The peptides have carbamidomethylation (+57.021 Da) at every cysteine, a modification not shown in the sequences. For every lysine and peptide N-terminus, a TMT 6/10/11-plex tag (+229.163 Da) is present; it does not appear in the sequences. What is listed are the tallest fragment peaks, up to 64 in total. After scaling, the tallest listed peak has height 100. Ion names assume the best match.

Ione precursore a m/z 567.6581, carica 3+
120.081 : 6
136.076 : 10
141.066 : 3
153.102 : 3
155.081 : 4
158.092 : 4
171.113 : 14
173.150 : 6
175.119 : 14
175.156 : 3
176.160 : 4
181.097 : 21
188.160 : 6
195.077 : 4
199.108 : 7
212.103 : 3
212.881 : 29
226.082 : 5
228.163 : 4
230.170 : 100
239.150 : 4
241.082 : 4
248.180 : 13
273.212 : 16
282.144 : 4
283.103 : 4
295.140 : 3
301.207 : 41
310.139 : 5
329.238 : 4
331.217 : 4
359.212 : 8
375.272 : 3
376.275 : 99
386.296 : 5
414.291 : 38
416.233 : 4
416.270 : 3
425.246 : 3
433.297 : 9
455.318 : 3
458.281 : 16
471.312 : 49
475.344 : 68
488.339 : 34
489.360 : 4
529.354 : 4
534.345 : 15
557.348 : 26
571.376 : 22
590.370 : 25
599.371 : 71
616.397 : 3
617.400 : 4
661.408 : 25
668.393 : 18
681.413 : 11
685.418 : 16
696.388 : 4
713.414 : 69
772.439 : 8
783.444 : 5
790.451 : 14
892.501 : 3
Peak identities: [(171.11, "int LG"), (181.10, "int PT-H2O"), (199.11, "int PT"), (212.10, "int NP"), (230.17, "tag ion"), (273.21, "a1"), (301.21, "b1"), (376.28, "y1"), (386.30, "a2"), (414.29, "b2"), (471.31, "b3"), (475.34, "y2"), (571.38, "a4"), (590.37, "y3"), (599.37, "b4"), (661.41, "y4"), (685.42, "a5"), (696.39, "b5-NH3"), (713.41, "b5"), (772.44, "y5-H2O"), (790.45, "y5")]
Best candidate: ALGQNPTEADVK [99%]
Calculated monoisotopic mass: 1699.9510 Da
Error: +0.8 ppm
Bonds covered: 10 of 11
Observed mass: 1699.952 Da

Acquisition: Proteolysis: trypsin. Instrument | Q Exactive HF. Fragment peaks have been charge-reduced to 1+ wherever their charge could be determined.